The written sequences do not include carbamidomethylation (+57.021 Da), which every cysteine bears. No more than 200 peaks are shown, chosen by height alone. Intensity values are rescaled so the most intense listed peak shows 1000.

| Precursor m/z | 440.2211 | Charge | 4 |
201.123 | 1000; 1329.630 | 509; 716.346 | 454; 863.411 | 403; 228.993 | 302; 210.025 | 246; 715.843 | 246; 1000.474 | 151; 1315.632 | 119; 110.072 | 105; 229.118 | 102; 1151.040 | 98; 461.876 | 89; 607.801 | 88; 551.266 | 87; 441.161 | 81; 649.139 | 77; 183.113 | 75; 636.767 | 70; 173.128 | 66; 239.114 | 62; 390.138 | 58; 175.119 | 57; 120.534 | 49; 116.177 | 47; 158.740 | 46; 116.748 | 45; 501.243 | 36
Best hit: DLVTDLTHFFEQHR
ID confidence: 99%
Modified residues: none
Calculated mass: 1756.8533 Da
Precursor error: +1.1 ppm
Matched intensity: 68%
Bond coverage: 9 of 13
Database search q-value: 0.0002
Observed mass: 1756.855 Da
Order not shown by the fragments: D1-L2, F10-H13
Interpreted peaks: 110.07 Imm-H, 175.12 y1, 201.12 a2, 229.12 b2, 239.11 int(TH), 551.27 y8++, 607.80 y9++, 715.84 y11++, 716.35 y5, 863.41 y6, 1000.47 y7, 1329.63 y10

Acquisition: Taxonomy: Acanthamoeba castellanii str. Neff. Proteomic identification of cyst wall proteins of Acanthamoeba castellanii from purified mature cyst walls. Biological replicates were digested in solution or in gel with trypsin or chymotrypsin and analysed by LC-MS/MS to identify lectin families. Proteins were cut into peptides with trypsin.